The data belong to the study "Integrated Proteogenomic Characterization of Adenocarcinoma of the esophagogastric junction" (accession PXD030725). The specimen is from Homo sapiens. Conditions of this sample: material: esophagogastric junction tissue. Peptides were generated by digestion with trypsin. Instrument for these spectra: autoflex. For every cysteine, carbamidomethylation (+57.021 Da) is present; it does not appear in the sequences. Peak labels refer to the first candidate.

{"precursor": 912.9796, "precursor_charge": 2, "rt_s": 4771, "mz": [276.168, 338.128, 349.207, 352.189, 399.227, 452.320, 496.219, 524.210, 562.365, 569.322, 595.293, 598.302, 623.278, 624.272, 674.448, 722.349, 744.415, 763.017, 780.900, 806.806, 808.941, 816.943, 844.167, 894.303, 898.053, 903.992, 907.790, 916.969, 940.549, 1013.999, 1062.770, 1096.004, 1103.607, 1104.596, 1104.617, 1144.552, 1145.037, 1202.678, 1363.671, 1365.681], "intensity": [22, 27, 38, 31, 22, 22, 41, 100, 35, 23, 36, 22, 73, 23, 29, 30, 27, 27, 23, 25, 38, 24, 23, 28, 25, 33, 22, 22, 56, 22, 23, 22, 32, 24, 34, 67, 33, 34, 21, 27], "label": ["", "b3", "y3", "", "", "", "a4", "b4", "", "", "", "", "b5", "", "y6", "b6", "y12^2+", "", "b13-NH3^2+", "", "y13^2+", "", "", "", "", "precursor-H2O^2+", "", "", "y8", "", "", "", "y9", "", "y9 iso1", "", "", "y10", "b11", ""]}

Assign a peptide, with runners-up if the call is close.
[Gln->pyro-Glu]-QPEWVVYHELVLTTK, probability 99%

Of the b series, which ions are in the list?
b3, b4, b5, b6 and b11.

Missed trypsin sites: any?
No missed cleavages.